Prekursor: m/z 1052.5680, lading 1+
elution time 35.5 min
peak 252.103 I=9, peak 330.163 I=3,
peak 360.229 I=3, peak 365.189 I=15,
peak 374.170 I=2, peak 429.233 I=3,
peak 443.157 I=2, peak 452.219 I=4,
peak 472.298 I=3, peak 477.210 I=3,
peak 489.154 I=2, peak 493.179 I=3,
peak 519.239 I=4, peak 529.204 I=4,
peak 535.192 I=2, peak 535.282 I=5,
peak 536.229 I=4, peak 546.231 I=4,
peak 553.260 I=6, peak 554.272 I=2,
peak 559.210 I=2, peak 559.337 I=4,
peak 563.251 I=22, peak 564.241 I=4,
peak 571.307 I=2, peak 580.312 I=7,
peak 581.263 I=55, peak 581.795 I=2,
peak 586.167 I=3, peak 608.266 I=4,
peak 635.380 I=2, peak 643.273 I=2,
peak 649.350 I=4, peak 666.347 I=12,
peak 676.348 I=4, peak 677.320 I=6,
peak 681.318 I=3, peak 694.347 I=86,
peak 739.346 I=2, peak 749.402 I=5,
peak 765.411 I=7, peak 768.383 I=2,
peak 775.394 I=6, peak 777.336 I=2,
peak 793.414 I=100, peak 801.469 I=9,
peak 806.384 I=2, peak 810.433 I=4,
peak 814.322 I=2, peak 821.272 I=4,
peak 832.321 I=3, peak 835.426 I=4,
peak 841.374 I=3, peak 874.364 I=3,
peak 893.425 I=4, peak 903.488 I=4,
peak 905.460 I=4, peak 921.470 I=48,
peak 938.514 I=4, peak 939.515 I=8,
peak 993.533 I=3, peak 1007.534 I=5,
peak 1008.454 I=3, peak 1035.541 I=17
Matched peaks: {"472.298": "y4+", "801.469": "y7+", "938.514": "y8+", "252.103": "b2+", "365.189": "b3+", "452.219": "b4+", "581.263": "b5+", "694.347": "b6+", "793.414": "b7+", "921.470": "b8+", "563.251": "b5-H2O+", "564.241": "b5-NH3+", "676.348": "b6-H2O+", "677.320": "b6-NH3+", "775.394": "b7-H2O+", "553.260": "a5+", "666.347": "a6+", "765.411": "a7+", "1035.541": "parent-NH3+", "330.163": "int. ISE", "429.233": "int. SELV", "554.272": "a5+ isotope"}
Candidate: NHISELVQL (confident)
Modifications: none | Monoisotopic mass: 1051.5662 Da | Explained intensity: 75% | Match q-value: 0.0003 | From protein: RAS guanyl-releasing protein 1 (RASGRP1, O95267) | Protein positions: 388-396 | Observed mass: 1051.561 Da

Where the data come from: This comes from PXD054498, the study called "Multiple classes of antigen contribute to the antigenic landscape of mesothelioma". The sample derives from Homo sapiens. Experimental condition: material: pleural effusion cells; clinical group: epithelioid malignant pleural mesothelioma; extract: HLA class I peptides (W6/32 immunoprecipitation). No enzymatic digestion preceded the measurement of these peptides. Source instrument: Bruker Daltonics timsTOF series.